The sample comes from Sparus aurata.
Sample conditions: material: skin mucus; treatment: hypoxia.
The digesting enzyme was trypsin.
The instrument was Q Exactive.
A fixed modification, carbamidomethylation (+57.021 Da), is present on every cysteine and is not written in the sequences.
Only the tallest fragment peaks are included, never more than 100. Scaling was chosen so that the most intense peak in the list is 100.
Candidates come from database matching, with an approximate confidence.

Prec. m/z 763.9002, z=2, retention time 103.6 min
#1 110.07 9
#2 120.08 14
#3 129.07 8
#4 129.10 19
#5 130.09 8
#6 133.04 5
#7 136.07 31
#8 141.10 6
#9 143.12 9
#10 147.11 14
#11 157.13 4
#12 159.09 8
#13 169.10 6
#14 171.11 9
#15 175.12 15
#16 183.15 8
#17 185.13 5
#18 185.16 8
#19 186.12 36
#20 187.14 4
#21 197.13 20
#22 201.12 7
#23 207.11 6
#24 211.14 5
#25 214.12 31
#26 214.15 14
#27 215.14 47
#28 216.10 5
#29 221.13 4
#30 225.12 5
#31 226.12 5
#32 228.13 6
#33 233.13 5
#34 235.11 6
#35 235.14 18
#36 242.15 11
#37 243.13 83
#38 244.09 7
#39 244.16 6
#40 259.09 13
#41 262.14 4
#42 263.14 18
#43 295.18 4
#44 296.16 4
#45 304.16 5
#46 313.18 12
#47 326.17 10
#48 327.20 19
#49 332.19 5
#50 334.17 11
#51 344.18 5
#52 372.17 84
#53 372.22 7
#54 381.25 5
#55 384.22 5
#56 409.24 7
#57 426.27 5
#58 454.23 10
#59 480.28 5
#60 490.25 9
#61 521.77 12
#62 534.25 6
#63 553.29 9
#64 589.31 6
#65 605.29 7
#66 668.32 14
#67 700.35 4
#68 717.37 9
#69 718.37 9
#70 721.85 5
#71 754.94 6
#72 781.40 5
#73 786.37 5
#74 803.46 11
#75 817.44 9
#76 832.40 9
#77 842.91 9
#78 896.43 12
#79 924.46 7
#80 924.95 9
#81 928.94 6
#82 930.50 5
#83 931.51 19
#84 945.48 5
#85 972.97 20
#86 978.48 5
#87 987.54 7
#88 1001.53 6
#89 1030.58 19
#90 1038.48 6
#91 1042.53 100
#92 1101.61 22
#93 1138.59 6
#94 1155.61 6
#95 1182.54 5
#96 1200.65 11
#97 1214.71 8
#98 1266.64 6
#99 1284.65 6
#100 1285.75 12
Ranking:
  IEEIPLDQVDLDK	99%
Modified residues: none
Formula: C67H111N15O25
Calculated mass: 1525.7876 Da
Precursor error: -1.1 ppm
Share of listed intensity explained: 41%
Cleavages seen: 10 of 12
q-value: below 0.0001
Protein match: Ubiquitin carboxyl-terminal hydrolase 7 (USP7, A0A671XK44)
Location: 983-995
Precursor neutral mass: 1525.786 Da
Residues the ladder does not order: I1-E2, D10-L11
Peak labels: 1042.53 [y9], 372.17 [b3], 243.13 [b2], 215.14 [a2], 129.10 [y1-H2O], 147.11 [y1], 668.32 [internal PLDQVD], 521.77 [y9²⁺], 454.23 [internal PLDQ], 326.17 [internal PLD], 832.40 [y7], 490.25 [y4], 717.37 [y6], 553.29 [internal PLDQV], 130.09 [y1-NH3], 589.31 [y5], 1138.59 [y10-NH3], 1155.61 [y10], 1266.64 [y11-H2O], 1284.65 [y11], 344.18 [a3], 225.12 [b2-H2O], 945.48 [y8], 700.35 [y6-NH3], 262.14 [y2]